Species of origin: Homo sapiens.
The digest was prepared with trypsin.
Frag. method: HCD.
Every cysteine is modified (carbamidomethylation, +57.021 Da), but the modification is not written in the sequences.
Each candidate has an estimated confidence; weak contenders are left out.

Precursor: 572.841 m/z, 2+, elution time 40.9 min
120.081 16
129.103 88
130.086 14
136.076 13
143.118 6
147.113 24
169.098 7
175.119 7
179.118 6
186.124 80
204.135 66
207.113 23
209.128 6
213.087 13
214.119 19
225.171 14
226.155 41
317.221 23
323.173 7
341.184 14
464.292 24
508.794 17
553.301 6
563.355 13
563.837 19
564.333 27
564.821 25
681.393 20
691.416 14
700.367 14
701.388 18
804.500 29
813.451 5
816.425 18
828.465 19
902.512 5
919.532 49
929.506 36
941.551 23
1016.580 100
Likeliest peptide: KPN(+0.98)LQVFLGK (99%)
Mods: deamidation on N3
Chemical formula: C54H89N13O14
Calculated monoisotopic mass: 1143.6652 Da
Matched intensity: 79%
Species: Homo sapiens
Measured neutral mass: 1143.667 Da
Order not fixed by the main ion series: none
Peak identities:
  120.081 immonium F
  129.103 y1-H2O+
  130.086 y1-NH3+
  147.113 y1+
  186.124 y2-H2O+
  204.135 y2+
  209.128 b2-NH3+
  213.087 internal PN(+0.98)
  226.155 b2+
  317.221 y3+
  323.173 b3-H2O+
  341.184 b3+
  464.292 y4+
  508.794 y9++
  553.301 internal PN(+0.98)LQV
  563.355 y5+
  563.837 precursor-H2O++
  564.333 precursor-NH3++
  681.393 b6+
  691.416 y6+
  700.367 internal PN(+0.98)LQVF
  804.500 y7+
  828.465 b7+
  919.532 y8+
  941.551 b8+
  1016.580 y9+